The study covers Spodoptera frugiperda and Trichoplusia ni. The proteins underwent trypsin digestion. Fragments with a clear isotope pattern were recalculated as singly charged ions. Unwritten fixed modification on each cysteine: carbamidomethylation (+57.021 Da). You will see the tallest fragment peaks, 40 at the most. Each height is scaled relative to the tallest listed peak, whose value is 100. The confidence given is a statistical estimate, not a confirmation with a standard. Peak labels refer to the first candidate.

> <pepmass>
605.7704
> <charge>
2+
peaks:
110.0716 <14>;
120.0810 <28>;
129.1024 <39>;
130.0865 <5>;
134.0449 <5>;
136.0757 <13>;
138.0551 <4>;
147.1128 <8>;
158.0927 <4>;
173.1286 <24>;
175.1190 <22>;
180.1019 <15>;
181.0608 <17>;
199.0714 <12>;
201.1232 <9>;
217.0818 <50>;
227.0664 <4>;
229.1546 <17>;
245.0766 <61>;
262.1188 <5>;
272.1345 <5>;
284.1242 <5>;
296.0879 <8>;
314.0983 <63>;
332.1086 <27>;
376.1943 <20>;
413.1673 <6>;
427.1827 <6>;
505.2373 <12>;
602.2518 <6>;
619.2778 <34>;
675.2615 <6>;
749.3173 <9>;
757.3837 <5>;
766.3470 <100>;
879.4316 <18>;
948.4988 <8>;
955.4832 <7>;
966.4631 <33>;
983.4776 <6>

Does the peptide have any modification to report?
No, none to report.

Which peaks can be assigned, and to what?
175.1190 y_1+; 376.1943 y_3+; 505.2373 y_4+; 619.2778 y_5+; 766.3470 y_6+; 879.4316 y_7+; 966.4631 y_8+; 245.0766 b_2+; 332.1086 b_3+; 158.0927 y_1-NH3+; 272.1345 y_2-NH3+; 602.2518 y_5-NH3+; 749.3173 y_6-NH3+; 227.0664 b_2-H2O+; 314.0983 b_3-H2O+; 427.1827 b_4-H2O+; 217.0818 a_2+; 173.1286 int. SI-CO; 201.1232 int. SI; 262.1188 int. FN; 120.0810 imm F

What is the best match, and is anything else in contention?
DESIFNESNR, high